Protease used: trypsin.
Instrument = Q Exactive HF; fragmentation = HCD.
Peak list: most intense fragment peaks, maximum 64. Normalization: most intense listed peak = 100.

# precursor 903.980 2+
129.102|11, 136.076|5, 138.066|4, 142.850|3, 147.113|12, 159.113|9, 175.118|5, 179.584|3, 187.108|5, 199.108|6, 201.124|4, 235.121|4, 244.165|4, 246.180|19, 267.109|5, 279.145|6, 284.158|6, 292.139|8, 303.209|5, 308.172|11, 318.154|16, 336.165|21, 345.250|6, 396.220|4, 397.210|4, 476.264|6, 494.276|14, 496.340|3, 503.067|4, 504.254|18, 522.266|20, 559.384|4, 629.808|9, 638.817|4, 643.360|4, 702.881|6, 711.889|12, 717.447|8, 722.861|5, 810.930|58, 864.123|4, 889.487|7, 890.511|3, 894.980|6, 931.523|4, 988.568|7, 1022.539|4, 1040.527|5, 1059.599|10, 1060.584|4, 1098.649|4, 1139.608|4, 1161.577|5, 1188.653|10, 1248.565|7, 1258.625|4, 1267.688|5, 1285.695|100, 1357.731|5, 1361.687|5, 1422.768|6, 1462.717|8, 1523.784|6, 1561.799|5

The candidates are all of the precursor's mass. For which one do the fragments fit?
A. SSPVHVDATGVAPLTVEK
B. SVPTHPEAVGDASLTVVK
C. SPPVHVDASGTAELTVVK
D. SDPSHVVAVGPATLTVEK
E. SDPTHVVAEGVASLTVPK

Candidate B. Matched b and y ions: 2 for A, 22 for B, 8 for C, 2 for D and 2 for E.

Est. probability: 0.99
Fragment annotation:
129.102,y1-H2O
147.113,y1
159.113,a2
187.108,b2
199.108,int. PT
201.124,int. SL
235.121,int. HP
246.180,y2
284.158,b3
318.154,int. PTH-H2O
336.165,int. PTH
345.250,y3
397.210,int. PEAV
494.276,a5
504.254,b5-H2O
522.266,b5
559.384,y5
643.360,y13++
702.881,y14-H2O++
711.889,y14++
717.447,y7
722.861,b15-H2O++
810.930,y16++
889.487,y9
894.980,prec-H2O++
988.568,y10
1059.599,y11
1188.653,y12
1248.565,b13
1267.688,y13-H2O
1285.695,y13
1361.687,b14
1422.768,y14
1462.717,b15
1523.784,y15
1561.799,b16